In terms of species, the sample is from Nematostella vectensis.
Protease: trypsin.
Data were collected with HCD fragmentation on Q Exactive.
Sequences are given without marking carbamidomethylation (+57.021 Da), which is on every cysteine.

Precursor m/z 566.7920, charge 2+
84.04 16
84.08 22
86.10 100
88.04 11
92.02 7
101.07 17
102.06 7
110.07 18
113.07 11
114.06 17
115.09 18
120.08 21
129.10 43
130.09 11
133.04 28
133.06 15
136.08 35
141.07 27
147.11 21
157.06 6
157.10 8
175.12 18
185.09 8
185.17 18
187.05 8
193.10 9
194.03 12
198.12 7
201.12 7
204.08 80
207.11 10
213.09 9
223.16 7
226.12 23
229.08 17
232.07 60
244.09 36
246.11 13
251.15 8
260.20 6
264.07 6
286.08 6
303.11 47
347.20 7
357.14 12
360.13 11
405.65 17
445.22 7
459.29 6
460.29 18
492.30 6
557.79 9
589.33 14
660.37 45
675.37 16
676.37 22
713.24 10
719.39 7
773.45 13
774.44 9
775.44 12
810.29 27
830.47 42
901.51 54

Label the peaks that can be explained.
imm(E-H2O) 84.04; imm(L/I) 86.10; imm(E) 102.06; a1 133.04; y1 175.12; a2 204.08; b2 232.07; b3 303.11; y3 347.20; b4 360.13; y4 460.29; parent-H2O++ 557.79; y5 589.33; y6 660.37; y7 773.45; y8 830.47; y9 901.51

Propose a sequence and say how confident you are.
CAAGLAELATR
Match probability: 0.99

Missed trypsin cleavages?
Zero missed sites.

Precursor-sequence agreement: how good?
By calculation the m/z is 566.7926, which means an error of -1.1 ppm.

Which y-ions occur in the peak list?
y1, y3, y4, y5, y6, y7, y8 and y9.